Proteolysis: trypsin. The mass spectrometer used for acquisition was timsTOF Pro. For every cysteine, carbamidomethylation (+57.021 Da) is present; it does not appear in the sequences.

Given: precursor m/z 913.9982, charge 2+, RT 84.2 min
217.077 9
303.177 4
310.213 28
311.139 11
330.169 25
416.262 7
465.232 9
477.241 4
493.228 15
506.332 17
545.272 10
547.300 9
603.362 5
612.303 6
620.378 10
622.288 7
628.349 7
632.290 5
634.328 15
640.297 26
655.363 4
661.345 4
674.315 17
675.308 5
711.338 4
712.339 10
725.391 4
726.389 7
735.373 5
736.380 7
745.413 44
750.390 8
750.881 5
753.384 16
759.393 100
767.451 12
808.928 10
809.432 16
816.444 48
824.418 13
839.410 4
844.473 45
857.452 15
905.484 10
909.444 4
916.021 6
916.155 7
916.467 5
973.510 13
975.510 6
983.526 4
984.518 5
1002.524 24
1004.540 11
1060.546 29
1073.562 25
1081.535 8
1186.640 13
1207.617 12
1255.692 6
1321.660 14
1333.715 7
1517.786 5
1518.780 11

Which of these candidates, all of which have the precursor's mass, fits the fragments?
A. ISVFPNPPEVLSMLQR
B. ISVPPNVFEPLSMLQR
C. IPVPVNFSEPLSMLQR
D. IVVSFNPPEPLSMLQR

Chosen: C (IPVPVNFSEPLSMLQR). Compare the matched b and y ions: 6 for A, 9 for B, 19 for C and 8 for D.

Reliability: near certain
Fragment ions:
| m/z | ion |
|---|---|
| 303.18 | y2 |
| 310.21 | b3 |
| 416.26 | y3 |
| 506.33 | b5 |
| 545.27 | internal PVNFS |
| 547.30 | y4 |
| 620.38 | b6 |
| 634.33 | y5 |
| 661.35 | y11^2+ |
| 674.32 | internal PVNFSE |
| 750.39 | y13-H2O^2+ |
| 750.88 | y13-NH3^2+ |
| 759.39 | y13^2+ |
| 767.45 | b7 |
| 808.93 | y14^2+ |
| 809.43 | y14^2+ M+1 |
| 844.47 | y7 |
| 857.45 | y15^2+ |
| 905.48 | precursor-NH3^2+ |
| 973.51 | y8 |
| 983.53 | b9 |
| 1060.55 | y9 |
| 1207.62 | y10 |
| 1321.66 | y11 |
| 1517.79 | y13 |
Likely also present: SEIYFIAWAPDTATIK [z=2] - b3 330.17, b4 493.23, b5 640.30, y7 745.41, b6 753.38, y8 816.44, b7 824.42, y9 1002.52, y10 1073.56, b9 1081.54, y11 1186.64, y12 1333.72